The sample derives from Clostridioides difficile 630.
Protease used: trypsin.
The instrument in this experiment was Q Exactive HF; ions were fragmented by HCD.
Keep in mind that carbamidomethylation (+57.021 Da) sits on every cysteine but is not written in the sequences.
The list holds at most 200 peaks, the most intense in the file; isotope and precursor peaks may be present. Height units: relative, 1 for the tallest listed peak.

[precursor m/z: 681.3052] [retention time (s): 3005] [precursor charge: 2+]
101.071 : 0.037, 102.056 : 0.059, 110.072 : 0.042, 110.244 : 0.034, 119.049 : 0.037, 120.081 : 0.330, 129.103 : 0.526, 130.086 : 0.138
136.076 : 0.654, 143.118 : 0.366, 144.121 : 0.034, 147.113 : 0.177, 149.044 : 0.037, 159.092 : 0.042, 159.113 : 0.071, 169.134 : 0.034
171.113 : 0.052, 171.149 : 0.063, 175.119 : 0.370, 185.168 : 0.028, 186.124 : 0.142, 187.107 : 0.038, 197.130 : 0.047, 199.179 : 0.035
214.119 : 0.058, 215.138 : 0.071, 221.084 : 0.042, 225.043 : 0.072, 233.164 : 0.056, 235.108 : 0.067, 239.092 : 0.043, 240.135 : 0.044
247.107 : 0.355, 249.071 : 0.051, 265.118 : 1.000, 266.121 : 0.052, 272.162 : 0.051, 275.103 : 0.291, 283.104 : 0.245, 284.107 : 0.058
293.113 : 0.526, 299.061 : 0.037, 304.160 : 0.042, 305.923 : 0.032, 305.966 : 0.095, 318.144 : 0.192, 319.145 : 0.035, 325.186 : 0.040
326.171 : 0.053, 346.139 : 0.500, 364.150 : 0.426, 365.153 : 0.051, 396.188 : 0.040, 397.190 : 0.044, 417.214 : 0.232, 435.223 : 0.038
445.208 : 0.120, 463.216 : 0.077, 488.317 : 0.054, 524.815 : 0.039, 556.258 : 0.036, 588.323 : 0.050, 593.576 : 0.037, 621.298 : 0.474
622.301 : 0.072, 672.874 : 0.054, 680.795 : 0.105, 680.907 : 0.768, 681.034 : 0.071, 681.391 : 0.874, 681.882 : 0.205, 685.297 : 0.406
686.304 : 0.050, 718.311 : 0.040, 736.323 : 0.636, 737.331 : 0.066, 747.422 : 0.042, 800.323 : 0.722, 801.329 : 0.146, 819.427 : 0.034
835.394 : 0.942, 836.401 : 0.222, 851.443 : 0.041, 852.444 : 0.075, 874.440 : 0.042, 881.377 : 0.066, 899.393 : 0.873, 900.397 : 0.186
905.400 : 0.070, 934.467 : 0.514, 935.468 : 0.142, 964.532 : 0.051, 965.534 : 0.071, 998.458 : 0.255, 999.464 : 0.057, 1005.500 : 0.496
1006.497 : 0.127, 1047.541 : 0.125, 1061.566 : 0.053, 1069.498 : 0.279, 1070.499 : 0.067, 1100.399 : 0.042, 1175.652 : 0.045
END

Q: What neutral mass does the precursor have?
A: It comes to 1360.596 Da, via (m/z − 1.00728) × 2.

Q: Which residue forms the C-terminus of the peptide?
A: That is arginine (R).

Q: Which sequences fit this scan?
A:
1. EYAVVDSM(+15.99)FER [high, 99%]

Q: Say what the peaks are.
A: 102.056 is a1+; 120.081 is Imm-F; 136.076 is Imm-Y; 143.118 is internal-AV-CO; 144.121 is internal-AV-CO 13C; 171.113 is internal-AV; 175.119 is y1+; 235.108 is internal-YA; 265.118 is a2+; 266.121 is a2+ 13C; 275.103 is b2-H2O+; 293.113 is b2+; 304.160 is y2+; 346.139 is b3-H2O+; 364.150 is b3+; 365.153 is b3+ 13C; 435.223 is a4+; 445.208 is b4-H2O+; 463.216 is b4+; 621.298 is y5-CH4SO+; 622.301 is y5-CH4SO+ 13C; 685.297 is y5+; 686.304 is y5+ 13C; 736.323 is y6-CH4SO+; 737.331 is y6-CH4SO+ 13C; 800.323 is y6+; 801.329 is y6+ 13C; 835.394 is y7-CH4SO+; 836.401 is y7-CH4SO+ 13C; 881.377 is y7-H2O+; 899.393 is y7+; 900.397 is y7+ 13C; 934.467 is y8-CH4SO+; 935.468 is y8-CH4SO+ 13C; 998.458 is y8+; 999.464 is y8+ 13C; 1005.500 is y9-CH4SO+; 1006.497 is y9-CH4SO+ 13C; 1069.498 is y9+; 1070.499 is y9+ 13C

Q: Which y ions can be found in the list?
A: y1, y2, y5, y6, y7, y8 and y9.

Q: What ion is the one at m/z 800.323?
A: What appears at m/z 800.323 is y6+, namely the last 6 residues (DSMFER), charge 1+.

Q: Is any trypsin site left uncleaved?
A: Missed sites: 0.